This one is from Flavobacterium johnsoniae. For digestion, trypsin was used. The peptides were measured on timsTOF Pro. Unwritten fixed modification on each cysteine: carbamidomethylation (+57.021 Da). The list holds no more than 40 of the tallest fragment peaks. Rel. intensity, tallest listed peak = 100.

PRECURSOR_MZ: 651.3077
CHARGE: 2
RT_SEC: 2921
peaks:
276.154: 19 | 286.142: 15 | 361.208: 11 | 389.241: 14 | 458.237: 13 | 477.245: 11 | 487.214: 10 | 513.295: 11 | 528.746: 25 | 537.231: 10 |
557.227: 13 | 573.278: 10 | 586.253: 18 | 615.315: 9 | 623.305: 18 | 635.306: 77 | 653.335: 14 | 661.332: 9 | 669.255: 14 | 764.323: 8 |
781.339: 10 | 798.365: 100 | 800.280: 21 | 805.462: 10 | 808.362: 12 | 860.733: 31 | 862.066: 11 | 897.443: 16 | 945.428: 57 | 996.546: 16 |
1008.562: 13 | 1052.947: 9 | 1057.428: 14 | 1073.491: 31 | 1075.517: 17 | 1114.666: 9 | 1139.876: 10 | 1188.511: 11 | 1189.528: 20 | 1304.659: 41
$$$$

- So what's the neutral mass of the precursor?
  Take the m/z, subtract 1.00728, multiply what remains by 2, and you get 1300.601 Da.

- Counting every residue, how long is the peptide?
  10 residues long.

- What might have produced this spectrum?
  IDQFYDMIEK [secure, 99%]

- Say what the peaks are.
  276.154: y2; 389.241: y3; 635.306: y5; 798.365: y6; 945.428: y7; 1073.491: y8; 1188.511: y9; 781.339: y6-NH3; 528.746: y8-NH3++; 586.253: y9-NH3++; 487.214: b4-NH3; 764.323: b6-H2O